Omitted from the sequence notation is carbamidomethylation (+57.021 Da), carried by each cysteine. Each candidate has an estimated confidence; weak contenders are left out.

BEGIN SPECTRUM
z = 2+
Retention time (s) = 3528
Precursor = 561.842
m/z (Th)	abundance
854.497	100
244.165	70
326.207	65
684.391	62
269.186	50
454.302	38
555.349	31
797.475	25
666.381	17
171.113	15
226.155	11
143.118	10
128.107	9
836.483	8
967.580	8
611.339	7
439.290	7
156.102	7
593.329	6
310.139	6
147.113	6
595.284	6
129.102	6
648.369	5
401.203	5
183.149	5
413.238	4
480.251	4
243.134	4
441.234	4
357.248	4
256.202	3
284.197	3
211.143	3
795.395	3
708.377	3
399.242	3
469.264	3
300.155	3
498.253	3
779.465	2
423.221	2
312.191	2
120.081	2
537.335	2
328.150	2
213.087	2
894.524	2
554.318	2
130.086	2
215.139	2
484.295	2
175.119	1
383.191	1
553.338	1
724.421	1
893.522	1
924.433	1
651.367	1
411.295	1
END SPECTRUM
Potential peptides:
1) (+42.01)-LLGIETPLPK, probability 0.99
PTMs: acetylation on the N-terminus; Chemical formula: C53H91N11O15; Calculated mass: 1121.6696 Da; Precursor neutral mass: 1121.669 Da; Stretches of unproven order: none
Labelled peaks: 128.107 is a1, 129.102 is y1-H2O, 130.086 is y1-NH3, 143.118 is internal-LG-CO, 147.113 is y1, 156.102 is b1, 171.113 is internal-LG, 183.149 is internal-PL-CO, 211.143 is internal-PL, 215.139 is internal-IE-CO, 226.155 is y2-H2O, 243.134 is internal-IE, 244.165 is y2, 269.186 is b2, 284.197 is internal-LGI, 300.155 is internal-GIE, 310.139 is internal-ETP-H2O, 312.191 is internal-TPL, 326.207 is b3, 328.150 is internal-ETP, 357.248 is y3, 399.242 is y7++, 401.203 is internal-GIET, 411.295 is a4, 413.238 is internal-LGIE, 439.290 is b4, 441.234 is internal-IETP, 454.302 is y4, 484.295 is y9++, 537.335 is y5-H2O, 555.349 is y5, 651.367 is b6-H2O, 666.381 is y6-H2O, 684.391 is y6, 779.465 is y7-H2O, 797.475 is y7, 836.483 is y8-H2O, 854.497 is y8, 967.580 is y9

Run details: Species: Homo sapiens. Digestion was done with trypsin. Fragmentation mode: HCD.